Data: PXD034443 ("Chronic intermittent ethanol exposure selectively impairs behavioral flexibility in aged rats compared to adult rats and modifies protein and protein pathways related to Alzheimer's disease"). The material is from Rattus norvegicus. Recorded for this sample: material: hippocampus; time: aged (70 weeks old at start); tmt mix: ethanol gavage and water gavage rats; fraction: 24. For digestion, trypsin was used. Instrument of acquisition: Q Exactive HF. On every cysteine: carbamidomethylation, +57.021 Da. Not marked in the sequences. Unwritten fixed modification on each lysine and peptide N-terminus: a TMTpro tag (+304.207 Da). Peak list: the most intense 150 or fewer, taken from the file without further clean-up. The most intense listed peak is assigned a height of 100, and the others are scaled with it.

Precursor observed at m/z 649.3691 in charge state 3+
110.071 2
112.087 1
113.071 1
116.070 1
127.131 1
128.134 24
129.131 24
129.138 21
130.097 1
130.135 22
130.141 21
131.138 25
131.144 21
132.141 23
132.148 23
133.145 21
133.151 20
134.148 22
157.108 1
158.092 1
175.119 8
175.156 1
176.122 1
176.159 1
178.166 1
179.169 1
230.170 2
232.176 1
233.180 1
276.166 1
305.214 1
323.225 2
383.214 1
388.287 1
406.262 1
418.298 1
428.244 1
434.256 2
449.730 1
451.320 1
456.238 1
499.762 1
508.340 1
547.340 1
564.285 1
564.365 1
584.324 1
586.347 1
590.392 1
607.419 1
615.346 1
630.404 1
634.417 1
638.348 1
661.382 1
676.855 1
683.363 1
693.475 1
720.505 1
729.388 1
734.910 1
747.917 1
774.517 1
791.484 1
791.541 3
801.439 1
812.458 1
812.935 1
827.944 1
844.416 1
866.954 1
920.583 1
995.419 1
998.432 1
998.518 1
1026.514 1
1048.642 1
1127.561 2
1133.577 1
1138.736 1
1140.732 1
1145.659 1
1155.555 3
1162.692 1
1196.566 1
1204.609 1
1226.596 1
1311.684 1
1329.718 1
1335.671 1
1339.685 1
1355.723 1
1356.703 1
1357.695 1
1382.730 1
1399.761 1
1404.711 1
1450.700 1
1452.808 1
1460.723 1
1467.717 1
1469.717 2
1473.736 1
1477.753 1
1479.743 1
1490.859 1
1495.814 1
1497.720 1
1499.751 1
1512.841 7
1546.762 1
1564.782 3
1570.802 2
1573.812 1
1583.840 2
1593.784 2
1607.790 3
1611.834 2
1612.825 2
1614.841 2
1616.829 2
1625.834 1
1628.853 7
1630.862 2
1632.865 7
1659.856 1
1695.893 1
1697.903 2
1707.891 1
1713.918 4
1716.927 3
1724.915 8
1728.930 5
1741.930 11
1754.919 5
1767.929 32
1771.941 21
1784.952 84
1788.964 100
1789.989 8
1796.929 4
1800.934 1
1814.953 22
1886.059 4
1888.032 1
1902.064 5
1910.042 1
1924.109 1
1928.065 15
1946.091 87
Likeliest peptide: EINTNQEALKR with a sodium ion in place of a proton (+21.982 Da); the site is not settled
Confidence: 0.35
Measured neutral mass: 1945.085 Da
Ions assigned:
ion	m/z
y1	175.119
y2	607.419
y3	720.505
y4	791.541
y5	920.583
y6	1048.642
y7	1162.692
y10	1490.859
b1	456.238
b3	683.363
b6	1026.514
b7	1155.555
b8	1226.596
b9	1339.685
y1-H2O	157.108
y1-NH3	158.092
y2-NH3	590.392
y4-NH3	774.517
y7-NH3	1145.659
a1	428.244
a6	998.518
a7	1127.561
a9	1311.684
precursor	1946.091
immonium R-NH3	112.087
intact tag	305.214
tag reporter	127.131
tag reporter	128.134
tag reporter	129.131
tag reporter	129.138
tag reporter	130.135
tag reporter	130.141
tag reporter	131.138
tag reporter	131.144
tag reporter	132.141
tag reporter	132.148
tag reporter	133.145
tag reporter	133.151
tag reporter	134.148
y1 iso1	176.122